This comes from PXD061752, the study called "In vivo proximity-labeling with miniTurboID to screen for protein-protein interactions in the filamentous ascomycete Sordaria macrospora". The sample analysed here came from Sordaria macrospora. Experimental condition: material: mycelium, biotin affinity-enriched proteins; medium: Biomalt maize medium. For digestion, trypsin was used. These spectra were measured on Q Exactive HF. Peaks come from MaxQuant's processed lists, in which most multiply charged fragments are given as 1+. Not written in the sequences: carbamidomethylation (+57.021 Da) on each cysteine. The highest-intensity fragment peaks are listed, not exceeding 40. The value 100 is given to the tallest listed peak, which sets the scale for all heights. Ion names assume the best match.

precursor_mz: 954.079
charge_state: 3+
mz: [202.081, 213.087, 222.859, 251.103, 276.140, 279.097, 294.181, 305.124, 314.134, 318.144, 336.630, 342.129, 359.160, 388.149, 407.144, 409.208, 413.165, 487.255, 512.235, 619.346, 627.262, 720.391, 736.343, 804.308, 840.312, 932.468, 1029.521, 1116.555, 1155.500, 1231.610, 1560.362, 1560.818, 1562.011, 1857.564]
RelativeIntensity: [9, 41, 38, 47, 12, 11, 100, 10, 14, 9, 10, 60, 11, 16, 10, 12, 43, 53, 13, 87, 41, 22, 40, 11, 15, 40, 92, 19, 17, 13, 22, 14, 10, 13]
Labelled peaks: 294.181 y2 +FK, 409.208 y3 +D, 619.346 y5 +PL, 720.391 y6 +T, 932.468 y8 +PD, 1029.521 y9 +P, 1116.555 y10 +S, 840.312 b8, 314.134 int PDT, 342.129 int PDE, 407.144 int M[Oxidation]CV, 413.165 int PDEA, 512.235 int PDEAV, 627.262 int PDEAVD
Putative peptide: ATSSSM[Oxidation]CVPDEAVDYDSPPDTPLDFK, probability 0.90
Modifications: oxidation on M6
Elemental formula: C121H182N28O48S2
Monoisotopic mass: 2859.2103 Da
Source protein: Extracellular serine-rich protein (SMACR_08770, A0A8S8ZLK9)
Species: Sordaria macrospora
Stretches of unproven order: A1-V8, P9-D16, P19-D20, P22-L23, F25-K26